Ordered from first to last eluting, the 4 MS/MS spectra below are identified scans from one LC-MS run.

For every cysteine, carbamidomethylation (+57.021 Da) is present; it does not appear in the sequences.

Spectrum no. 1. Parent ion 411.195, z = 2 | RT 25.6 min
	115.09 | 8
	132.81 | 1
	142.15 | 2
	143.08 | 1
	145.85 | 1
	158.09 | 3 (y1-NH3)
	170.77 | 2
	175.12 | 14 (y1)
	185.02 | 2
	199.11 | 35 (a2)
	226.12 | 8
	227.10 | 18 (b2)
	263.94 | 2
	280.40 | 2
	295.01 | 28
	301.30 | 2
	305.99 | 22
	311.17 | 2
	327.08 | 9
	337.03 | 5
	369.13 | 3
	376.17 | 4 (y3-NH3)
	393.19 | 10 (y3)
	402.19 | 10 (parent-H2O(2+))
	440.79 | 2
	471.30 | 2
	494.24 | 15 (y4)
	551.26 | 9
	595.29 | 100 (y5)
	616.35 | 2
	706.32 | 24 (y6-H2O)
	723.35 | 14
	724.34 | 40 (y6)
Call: PQ(+0.98)TTSMR, probability 99%
Monoisotopic mass: 820.3749 Da

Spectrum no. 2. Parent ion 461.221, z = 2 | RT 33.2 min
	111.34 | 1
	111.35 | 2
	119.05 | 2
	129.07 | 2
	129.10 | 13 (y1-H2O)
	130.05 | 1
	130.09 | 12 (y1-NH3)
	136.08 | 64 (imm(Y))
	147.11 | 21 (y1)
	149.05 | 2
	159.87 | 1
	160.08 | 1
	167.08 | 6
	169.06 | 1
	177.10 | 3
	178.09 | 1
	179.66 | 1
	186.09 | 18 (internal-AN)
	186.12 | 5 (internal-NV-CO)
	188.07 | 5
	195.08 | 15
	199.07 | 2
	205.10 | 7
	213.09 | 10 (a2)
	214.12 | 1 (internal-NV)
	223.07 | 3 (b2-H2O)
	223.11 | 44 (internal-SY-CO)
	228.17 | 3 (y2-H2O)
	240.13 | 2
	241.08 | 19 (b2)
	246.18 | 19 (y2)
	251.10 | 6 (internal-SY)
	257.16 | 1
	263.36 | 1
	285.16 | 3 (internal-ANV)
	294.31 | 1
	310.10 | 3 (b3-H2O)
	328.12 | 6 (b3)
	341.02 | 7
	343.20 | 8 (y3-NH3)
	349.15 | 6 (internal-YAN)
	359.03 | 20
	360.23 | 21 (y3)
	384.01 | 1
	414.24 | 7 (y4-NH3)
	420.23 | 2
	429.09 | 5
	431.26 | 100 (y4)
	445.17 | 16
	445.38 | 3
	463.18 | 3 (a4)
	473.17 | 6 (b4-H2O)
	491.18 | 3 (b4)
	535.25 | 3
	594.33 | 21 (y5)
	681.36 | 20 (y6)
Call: (-17.03)-QESYANVK, probability 99%
Monoisotopic mass: 920.4240 Da

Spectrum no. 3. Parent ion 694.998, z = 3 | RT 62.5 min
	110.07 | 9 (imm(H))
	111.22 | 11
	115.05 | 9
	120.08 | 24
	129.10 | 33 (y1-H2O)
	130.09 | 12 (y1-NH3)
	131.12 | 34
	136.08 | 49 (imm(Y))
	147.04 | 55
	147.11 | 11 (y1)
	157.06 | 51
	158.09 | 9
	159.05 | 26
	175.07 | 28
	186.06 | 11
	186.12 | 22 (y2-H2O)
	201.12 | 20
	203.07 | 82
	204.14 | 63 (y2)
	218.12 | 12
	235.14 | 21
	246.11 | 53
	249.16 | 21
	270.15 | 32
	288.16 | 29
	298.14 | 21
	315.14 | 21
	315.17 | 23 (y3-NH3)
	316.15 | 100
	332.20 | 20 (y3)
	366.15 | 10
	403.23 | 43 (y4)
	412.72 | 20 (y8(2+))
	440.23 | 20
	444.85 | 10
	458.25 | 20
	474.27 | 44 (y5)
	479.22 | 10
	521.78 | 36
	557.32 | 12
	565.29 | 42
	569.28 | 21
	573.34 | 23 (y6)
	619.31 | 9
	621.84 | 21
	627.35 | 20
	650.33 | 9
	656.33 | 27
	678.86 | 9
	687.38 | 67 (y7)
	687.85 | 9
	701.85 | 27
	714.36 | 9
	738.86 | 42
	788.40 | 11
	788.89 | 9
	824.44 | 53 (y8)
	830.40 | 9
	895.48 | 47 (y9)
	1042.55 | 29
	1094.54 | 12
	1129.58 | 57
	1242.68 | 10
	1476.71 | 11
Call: (+43.01)-DIYVCMISYAHNVAAQGK, probability 99%
Monoisotopic mass: 2081.9663 Da

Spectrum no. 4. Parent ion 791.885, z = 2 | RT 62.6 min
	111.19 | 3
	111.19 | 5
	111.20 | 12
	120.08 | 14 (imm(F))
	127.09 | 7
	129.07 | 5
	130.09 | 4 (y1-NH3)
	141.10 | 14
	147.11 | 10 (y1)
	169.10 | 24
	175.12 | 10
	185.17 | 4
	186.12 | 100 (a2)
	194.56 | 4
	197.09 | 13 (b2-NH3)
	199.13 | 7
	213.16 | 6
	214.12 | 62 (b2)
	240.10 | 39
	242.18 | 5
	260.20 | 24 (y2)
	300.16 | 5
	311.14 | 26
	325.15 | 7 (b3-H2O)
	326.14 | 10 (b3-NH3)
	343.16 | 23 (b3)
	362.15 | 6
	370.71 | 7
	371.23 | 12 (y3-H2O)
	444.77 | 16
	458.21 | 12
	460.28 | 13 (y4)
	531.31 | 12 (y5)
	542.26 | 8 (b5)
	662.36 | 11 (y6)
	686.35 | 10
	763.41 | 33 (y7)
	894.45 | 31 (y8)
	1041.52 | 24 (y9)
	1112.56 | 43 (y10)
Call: NVEQAFMTMAAEIK, probability 99%
Monoisotopic mass: 1581.7531 Da

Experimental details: Species of origin: Homo sapiens. Fragmentation method: HCD.